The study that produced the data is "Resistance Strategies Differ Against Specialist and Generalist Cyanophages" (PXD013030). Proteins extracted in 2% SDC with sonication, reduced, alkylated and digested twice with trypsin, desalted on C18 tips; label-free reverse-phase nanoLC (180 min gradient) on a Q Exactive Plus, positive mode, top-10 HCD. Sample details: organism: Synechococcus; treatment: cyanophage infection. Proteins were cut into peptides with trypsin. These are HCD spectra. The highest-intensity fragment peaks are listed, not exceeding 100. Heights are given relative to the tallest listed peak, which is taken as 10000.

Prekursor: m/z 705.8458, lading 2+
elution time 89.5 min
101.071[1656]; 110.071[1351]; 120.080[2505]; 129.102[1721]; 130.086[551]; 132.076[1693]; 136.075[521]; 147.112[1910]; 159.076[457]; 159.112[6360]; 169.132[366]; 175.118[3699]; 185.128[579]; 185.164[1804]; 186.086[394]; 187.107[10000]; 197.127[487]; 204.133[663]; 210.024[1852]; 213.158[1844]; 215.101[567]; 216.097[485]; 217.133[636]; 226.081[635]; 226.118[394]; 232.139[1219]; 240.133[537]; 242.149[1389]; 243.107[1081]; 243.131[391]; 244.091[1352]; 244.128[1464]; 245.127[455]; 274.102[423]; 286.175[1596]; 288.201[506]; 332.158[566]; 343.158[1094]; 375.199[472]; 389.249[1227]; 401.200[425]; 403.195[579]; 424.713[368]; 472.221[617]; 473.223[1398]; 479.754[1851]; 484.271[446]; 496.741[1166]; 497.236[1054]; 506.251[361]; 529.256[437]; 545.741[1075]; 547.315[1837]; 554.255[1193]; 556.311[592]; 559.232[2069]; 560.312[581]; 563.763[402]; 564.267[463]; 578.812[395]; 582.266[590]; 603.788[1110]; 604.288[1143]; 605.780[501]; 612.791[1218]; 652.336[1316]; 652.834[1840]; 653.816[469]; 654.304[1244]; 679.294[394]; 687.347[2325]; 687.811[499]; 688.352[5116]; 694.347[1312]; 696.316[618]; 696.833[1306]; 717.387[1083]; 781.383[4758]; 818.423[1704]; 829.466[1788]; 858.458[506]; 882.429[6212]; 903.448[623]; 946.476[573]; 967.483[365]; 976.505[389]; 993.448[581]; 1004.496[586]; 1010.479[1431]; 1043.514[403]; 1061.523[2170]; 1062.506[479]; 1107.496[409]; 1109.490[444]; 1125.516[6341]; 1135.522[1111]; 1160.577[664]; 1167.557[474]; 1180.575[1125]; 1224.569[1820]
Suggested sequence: SVVN(deam)QTSM(ox)SATIR
Probability: 99%
Formula: C56H99N17O23S; Monoisotopic mass: 1409.6820 Da; Error: -3.5 ppm; Intensity explained: 49%; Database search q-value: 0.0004; Observed mass: 1409.677 Da; Order not shown by the fragments: S1-V2, S9-A10
Ions assigned:
mz,ion
175.118,y1
288.201,y2
389.249,y3
547.315,y5
694.347,y6
781.383,y7
882.429,y8
1010.479,y9
1125.516,y10
1224.569,y11
612.791,y11^2
187.107,b2
286.175,b3
401.200,b4
529.256,b5
717.387,y7-CH4SO
993.448,y9-NH3
496.741,y9-H2O^2
497.236,y9-NH3^2
1107.496,y10-H2O
554.255,y10-H2O^2
1160.577,y11-CH4SO
603.788,y11-H2O^2
604.288,y11-NH3^2
653.816,y12-NH3^2
159.112,a2
696.833,prec-H2O^2
159.076,int(SA)
215.101,int(VN(deam))
216.097,int(N(deam)Q-CO)
244.091,int(N(deam)Q)
343.158,int(VN(deam)Q)
101.071,imm. Q